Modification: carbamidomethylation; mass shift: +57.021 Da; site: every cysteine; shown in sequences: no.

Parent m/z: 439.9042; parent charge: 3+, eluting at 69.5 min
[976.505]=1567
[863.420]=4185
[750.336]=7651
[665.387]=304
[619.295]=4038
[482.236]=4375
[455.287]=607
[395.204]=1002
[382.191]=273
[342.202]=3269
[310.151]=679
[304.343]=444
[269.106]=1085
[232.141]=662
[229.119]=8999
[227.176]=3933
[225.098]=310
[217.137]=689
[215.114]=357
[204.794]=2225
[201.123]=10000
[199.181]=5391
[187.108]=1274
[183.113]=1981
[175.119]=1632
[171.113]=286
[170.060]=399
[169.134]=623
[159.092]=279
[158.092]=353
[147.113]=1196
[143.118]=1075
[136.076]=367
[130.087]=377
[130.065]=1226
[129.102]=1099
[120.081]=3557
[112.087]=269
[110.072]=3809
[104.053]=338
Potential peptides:
  IDILIMHSYGR (prob. 0.70)
  IDLLIMHSYGR (prob. 0.30)
Leucine and isoleucine cannot be told apart here.
Neutral mass: 1316.691 Da
Peak annotations under the best match:
mz,ion
201.123,a2
229.119,b2
750.336,y6
199.181,int IL-28
482.236,y4
863.420,y7
619.295,y5
227.176,int IL
110.072,imm. H
342.202,b3
175.119,y1
976.505,y8
269.106,int MH
395.204,y3
310.151,y5^2
232.141,y2
455.287,b4
136.076,imm. Y
215.114,y2-17
158.092,y1-17
104.053,imm. M
225.098,int HS
382.191,int IMH
112.087,imm. R-17

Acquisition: The protease here was trypsin. Mass spectrometer: Q Exactive.